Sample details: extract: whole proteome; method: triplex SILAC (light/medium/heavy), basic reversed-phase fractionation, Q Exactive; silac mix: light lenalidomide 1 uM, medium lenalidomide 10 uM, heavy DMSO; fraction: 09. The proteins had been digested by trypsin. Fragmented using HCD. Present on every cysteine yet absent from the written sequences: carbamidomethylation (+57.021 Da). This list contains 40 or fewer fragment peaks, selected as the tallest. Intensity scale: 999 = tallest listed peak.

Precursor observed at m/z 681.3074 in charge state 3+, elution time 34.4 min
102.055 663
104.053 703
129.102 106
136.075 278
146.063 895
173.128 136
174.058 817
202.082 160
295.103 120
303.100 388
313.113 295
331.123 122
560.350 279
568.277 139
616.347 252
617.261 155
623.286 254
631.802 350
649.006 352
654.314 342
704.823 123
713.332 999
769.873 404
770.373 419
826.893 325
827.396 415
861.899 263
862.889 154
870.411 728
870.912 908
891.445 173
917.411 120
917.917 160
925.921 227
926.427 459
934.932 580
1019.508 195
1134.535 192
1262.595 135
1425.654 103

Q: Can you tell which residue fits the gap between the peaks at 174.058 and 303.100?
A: The interval measures 129.042 and matches glutamate (E), residue mass 129.043.

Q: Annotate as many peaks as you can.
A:
* 102.055 = E immonium
* 104.053 = M immonium
* 129.102 = y1-H2O
* 136.075 = Y immonium
* 146.063 = a1
* 174.058 = b1
* 202.082 = internal SN
* 303.100 = b2
* 313.113 = internal ESN-H2O
* 331.123 = internal ESN
* 560.350 = y4
* 617.261 = b5
* 623.286 = y10-NH3++
* 631.802 = y10++
* 704.823 = y11-NH3++
* 713.332 = y11++
* 769.873 = y12++
* 770.373 = y12++ M+1
* 826.893 = y13++
* 827.396 = y13++ M+1
* 861.899 = y14-NH3++
* 870.411 = y14++
* 870.912 = y14++ M+1
* 891.445 = y7
* 925.921 = y15-H2O++
* 926.427 = y15-NH3++
* 934.932 = y15++
* 1019.508 = y8
* 1134.535 = y9
* 1262.595 = y10
* 1425.654 = y11

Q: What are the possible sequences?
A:
- (ac)-MESNLYQDQSEDKREK | high

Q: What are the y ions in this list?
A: y4, y7, y8, y9, y10, y11, y12, y13, y14 and y15.

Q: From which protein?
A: Small integral membrane protein 24 (SMIM24, O75264), residues 71 to 86.

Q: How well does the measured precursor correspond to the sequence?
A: Error in ppm: -2.7 (calculated m/z 681.3092).